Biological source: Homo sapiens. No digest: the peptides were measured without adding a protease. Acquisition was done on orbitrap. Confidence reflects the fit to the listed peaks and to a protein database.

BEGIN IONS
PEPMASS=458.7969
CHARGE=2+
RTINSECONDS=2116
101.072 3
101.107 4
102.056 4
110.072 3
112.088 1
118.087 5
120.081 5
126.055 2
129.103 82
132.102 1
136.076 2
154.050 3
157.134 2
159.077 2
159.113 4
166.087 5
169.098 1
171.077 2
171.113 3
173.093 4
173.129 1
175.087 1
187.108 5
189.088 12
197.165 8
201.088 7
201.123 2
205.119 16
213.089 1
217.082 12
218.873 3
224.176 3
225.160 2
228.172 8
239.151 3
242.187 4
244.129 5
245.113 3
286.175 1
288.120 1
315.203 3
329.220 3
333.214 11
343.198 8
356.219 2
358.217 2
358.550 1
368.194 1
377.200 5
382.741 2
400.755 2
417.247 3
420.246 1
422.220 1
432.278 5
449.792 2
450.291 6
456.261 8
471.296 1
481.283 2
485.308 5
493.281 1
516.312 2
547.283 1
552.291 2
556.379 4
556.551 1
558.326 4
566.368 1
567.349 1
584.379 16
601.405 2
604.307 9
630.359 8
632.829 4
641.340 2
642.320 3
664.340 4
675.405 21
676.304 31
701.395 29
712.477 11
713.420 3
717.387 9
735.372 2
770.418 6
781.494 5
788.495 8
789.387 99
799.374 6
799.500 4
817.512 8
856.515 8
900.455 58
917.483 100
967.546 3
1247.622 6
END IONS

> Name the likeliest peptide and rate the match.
{"KLSGVVKSV": "near certain"}

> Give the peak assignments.
118.087	y1
205.119	y2
333.214	y3
432.278	y4
675.405	y7
788.495	y8
242.187	b2
329.220	b3
485.308	b5
584.379	b6
712.477	b7
799.500	b8
187.108	y2-H2O
315.203	y3-H2O
286.175	y6-NH3²⁺
224.176	b2-H2O
225.160	b2-NH3
566.368	b6-H2O
567.349	b6-NH3
781.494	b8-H2O
101.107	a1
556.379	a6
449.792	parent-H2O²⁺

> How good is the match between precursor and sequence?
The mass error is +4.3 ppm, as the calculated m/z is 458.7949.

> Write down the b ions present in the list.
b2, b3, b5, b6, b7 and b8.